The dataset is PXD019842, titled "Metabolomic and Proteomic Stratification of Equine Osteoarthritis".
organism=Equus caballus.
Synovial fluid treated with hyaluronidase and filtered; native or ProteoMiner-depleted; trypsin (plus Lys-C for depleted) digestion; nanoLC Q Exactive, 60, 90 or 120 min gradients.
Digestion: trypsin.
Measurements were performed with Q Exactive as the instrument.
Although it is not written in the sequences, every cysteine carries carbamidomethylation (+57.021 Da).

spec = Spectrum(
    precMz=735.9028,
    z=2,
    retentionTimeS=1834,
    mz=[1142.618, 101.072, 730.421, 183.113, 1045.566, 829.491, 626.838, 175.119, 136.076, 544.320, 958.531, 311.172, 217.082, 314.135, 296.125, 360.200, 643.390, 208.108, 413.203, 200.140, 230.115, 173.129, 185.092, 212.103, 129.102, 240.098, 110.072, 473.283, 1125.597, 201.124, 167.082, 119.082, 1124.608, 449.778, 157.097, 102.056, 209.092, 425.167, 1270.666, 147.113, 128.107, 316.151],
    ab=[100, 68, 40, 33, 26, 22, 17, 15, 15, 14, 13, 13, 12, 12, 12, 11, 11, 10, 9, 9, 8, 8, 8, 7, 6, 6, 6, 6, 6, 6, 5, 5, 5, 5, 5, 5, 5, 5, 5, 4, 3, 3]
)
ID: VTQPSEVSVALGQR - 0.99
Elemental formula: C62H107N19O22 | Calculated mass: 1469.7838 Da | Precursor error: +4.9 ppm | Explained intensity: 87% | Bonds covered: 11 of 13 | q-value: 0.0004 | Taxon: Equus caballus | Observed mass: 1469.791 Da | Peptide ends: one end was not made by the enzyme | Stretches of unproven order: V1-T2, G12-Q13
Fragment ions:
101.07  imm. Q
102.06  imm. E
157.10  PS-CO internal
167.08  PS-H2O internal
173.13  a2
175.12  y1
183.11  b2-H2O
185.09  PS internal
201.12  b2
212.10  TQ-H2O internal
217.08  SE internal
230.12  TQ internal
296.13  PSE-H2O internal
311.17  b3-H2O
314.14  PSE internal
316.15  SEV internal
360.20  y3
413.20  PSEV internal
473.28  y4
544.32  y5
626.84  y12-H2O²⁺
643.39  y6
730.42  y7
829.49  y8
958.53  y9
1045.57  y10
1124.61  y11-H2O
1125.60  y11-NH3
1142.62  y11
1270.67  y12